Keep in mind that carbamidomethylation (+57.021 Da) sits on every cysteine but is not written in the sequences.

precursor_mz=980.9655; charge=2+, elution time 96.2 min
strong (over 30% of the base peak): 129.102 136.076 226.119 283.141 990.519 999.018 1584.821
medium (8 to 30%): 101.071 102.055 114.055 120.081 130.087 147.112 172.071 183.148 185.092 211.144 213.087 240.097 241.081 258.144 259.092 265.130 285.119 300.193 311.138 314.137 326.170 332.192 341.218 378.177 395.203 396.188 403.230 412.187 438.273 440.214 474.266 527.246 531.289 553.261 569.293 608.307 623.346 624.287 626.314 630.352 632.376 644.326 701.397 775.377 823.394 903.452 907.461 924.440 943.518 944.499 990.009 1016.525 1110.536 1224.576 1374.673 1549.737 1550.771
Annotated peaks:
* 147.112 = y1
* 553.261 = y4
* 624.287 = y5
* 823.394 = y7
* 924.440 = y8
* 1110.536 = y10
* 1224.576 = y11
* 1549.737 = y14
* 775.377 = y14++
* 311.138 = b2
* 412.187 = b3
* 129.102 = y1-H2O
* 130.087 = y1-NH3
* 258.144 = y2-H2O
* 283.141 = a2
* 314.137 = int. TPD
* 326.170 = int. PDL
* 440.214 = int. PDLN
* 527.246 = int. PDLNS
* 626.314 = int. PDLNSV
* 101.071 = Q immonium
* 102.055 = E immonium
* 120.081 = F immonium
* 136.076 = Y immonium
Top candidate: YFTPDLNSVTAQANYEK (confidence 99%)
Molecular formula: C88H129N21O30; Calculated mass: 1959.9214 Da; Precursor mass error: -2.5 ppm; Explained intensity: 42%; Bond coverage: 9 of 16; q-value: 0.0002; From protein: Coatomer subunit zeta (D9Q98_002891, A0A9D4TUE8); Organism: Chlorella vulgaris; Precursor neutral mass: 1959.916 Da

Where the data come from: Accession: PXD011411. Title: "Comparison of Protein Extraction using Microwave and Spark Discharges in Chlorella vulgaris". Taxon: Chlorella vulgaris. Experimental condition: material: whole cells; treatment: spark discharge; extract: pellet; time: directly processed. Peptides were produced with trypsin as the protease. Instrument: Q Exactive; fragmentation: HCD.